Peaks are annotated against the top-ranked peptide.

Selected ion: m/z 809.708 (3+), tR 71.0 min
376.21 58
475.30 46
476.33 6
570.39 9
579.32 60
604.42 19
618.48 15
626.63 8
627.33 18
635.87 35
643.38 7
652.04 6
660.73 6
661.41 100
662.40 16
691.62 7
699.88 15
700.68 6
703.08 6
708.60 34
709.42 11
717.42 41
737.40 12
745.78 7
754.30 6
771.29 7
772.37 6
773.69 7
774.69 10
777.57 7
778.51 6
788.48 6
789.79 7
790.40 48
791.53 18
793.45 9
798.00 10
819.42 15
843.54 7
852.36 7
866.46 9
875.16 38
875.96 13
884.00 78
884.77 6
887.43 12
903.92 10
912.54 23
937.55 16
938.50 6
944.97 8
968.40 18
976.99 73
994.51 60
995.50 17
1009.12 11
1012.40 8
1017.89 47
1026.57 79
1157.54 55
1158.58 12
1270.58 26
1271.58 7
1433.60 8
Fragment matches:
* 376.21 = y1
* 475.30 = y2
* 476.33 = y2 M+1
* 579.32 = b10++
* 604.42 = y3
* 635.87 = b11++ or y9++
* 643.38 = y4-H2O
* 661.41 = y4
* 662.40 = y4 M+1
* 699.88 = y10++
* 717.42 = b12++
* 745.78 = b13++
* 790.40 = y5
* 791.53 = y5 M+1
* 819.42 = b14++
* 884.00 = b15++
* 887.43 = y13++
* 912.54 = b16++
* 937.55 = y6
* 938.50 = y6 M+1
* 944.97 = y14++
* 976.99 = b17++
* 994.51 = y7
* 1012.40 = b9-NH3
* 1026.57 = b18++
* 1157.54 = y8
* 1158.58 = y8 M+1
* 1270.58 = y9 or b11
* 1433.60 = b12
Ranked matches:
1. GNHETDNM(+15.99)NQIYGFEGEVK(+229.16) [99%]
Molecular formula: C100[13C]4H156N27[15N]O37S
Matched intensity: 70%
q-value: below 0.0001
Protein match: Serine/threonine-protein phosphatase 5 (PPP5C, P53041)
Residues: 302-320
Species: Homo sapiens
Measured neutral mass: 2426.102 Da
Stretches of unproven order: G1-T5, N7-N9

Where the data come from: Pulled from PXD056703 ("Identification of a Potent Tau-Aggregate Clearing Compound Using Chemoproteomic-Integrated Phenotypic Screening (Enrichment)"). The sample comes from Homo sapiens. Conditions of this sample: strain: SH-SY5Y; material: cell lysate; extract: streptavidin enrichment of probe-labelled proteins. Cleaved with trypsin. Instrument: Orbitrap Fusion Lumos (fragmentation by CID). MS2 resolution: low (0.5 m/z tolerance).